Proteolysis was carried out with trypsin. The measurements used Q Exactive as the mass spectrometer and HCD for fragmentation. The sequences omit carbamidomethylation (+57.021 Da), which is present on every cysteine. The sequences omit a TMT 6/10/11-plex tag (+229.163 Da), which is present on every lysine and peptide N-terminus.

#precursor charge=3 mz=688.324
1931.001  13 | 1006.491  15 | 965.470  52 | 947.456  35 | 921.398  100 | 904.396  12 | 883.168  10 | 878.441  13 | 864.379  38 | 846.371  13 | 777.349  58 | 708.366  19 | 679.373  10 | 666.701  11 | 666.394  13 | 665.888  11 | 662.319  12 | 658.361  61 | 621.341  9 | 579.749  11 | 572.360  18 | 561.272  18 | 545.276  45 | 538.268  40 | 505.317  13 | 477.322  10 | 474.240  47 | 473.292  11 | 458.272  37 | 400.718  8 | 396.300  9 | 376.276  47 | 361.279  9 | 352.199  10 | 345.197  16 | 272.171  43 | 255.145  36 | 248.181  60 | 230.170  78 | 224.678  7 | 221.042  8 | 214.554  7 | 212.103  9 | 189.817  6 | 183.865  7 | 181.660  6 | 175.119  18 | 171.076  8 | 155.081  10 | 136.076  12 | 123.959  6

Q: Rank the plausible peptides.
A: DESTDSGLSM[+15.9949]SSYSVPR
Estimated confidence: very likely

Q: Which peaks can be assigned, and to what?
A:
- Imm-Y, 136.08
- y1, 175.12
- whole tag, 230.17
- y2-NH3, 255.15
- y2, 272.17
- b1, 345.20
- y4, 458.27
- b2, 474.24
- b3, 561.27
- y5, 621.34
- b4, 662.32
- y6, 708.37
- b5, 777.35
- b6-H2O, 846.37
- b6, 864.38
- y8-CH4SO, 878.44
- b7, 921.40
- y9-CH4SO, 965.47

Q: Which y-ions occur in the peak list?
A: y1, y2, y4, y5 and y6.

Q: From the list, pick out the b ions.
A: b1, b2, b3, b4, b5, b6 and b7.

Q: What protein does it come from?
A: Transcriptional coactivator YAP1 (YAP1, P46937), residues 395 to 411.

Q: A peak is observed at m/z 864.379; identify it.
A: For m/z 864.379, the assignment is b6: the first 6 residues (DESTDS), charge 1+.